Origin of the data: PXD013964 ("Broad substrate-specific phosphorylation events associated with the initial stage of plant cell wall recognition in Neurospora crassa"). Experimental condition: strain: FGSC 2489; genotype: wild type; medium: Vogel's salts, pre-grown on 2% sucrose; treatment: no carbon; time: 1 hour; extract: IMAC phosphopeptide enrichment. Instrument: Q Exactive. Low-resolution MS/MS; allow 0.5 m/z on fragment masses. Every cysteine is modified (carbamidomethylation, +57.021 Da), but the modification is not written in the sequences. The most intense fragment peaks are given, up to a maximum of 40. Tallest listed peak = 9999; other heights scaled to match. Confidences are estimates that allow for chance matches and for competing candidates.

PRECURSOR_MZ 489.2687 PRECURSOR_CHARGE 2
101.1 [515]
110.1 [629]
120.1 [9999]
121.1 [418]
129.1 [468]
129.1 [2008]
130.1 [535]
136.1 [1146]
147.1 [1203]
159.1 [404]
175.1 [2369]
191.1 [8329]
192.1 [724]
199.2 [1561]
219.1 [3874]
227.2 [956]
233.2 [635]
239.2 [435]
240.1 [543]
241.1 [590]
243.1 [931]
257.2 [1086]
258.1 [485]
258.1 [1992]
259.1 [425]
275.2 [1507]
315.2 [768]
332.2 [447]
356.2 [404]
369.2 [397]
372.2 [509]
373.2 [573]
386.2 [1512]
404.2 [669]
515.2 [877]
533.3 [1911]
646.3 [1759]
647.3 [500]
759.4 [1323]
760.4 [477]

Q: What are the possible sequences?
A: M(ox)AILEEKK (99%)

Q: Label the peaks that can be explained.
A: 120.1: a1 | 129.1: y1-H2O | 147.1: y1 | 191.1: a2 | 219.1: b2 | 257.2: y2-H2O | 258.1: y2-NH3 or y4-H2O++ | 275.2: y2 | 332.2: b3 | 386.2: y3-H2O | 404.2: y3 | 515.2: y4-H2O | 533.3: y4 | 646.3: y5 | 647.3: y5 iso1 | 759.4: y6 | 760.4: y6 iso1

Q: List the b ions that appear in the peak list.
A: b2 and b3.

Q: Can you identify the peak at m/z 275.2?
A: The peak at m/z 275.2 is y2: the last 2 residues (KK), charge 1+.

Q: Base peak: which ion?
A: The peak at m/z 120.1 is a1: the first residue (M), charge 1+, minus CO.

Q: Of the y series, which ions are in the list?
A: y1, y2, y3, y4, y5 and y6.